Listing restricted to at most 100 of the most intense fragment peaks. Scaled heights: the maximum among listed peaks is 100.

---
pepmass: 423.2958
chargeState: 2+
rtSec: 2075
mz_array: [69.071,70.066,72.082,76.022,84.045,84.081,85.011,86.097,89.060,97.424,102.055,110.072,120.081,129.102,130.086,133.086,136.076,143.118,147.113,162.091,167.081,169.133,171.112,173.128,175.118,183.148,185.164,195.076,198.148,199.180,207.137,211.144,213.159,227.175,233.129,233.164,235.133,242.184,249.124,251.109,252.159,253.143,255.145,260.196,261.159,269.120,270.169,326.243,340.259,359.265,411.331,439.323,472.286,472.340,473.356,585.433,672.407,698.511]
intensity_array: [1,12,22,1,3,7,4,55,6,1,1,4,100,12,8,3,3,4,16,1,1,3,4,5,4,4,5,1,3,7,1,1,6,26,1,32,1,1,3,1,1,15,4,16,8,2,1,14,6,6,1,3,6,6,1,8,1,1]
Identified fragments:
* 147.113 = y1 +K
* 260.196 = y2 +I
* 359.265 = y3 +V
* 585.433 = y5 +IL
* 698.511 = y6 +L
* 261.159 = b2 +FL
* 129.102 = y1-H2O
* 130.086 = y1-NH3
* 242.184 = y2-H2O
* 233.164 = a2
* 185.164 = int LV-CO
* 199.180 = int LI-CO
* 213.159 = int LV
* 227.175 = int LI
* 326.243 = int ILV
* 340.259 = int LIL
* 72.082 = V immonium
* 84.081 = K-NH3 immonium
* 86.097 = L/I immonium
* 120.081 = F immonium
ID: FLILVIK
Probability correct: 35%
Close rivals: FLLLVIK (30%); FLLLVLK (30%)
These differ only by I and L, which have the same mass.
Observed mass: 844.577 Da

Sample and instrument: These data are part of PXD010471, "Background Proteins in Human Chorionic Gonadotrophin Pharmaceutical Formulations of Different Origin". The analysed material came from Homo sapiens. The digesting enzyme was trypsin. Spectra were recorded on Q Exactive using HCD fragmentation.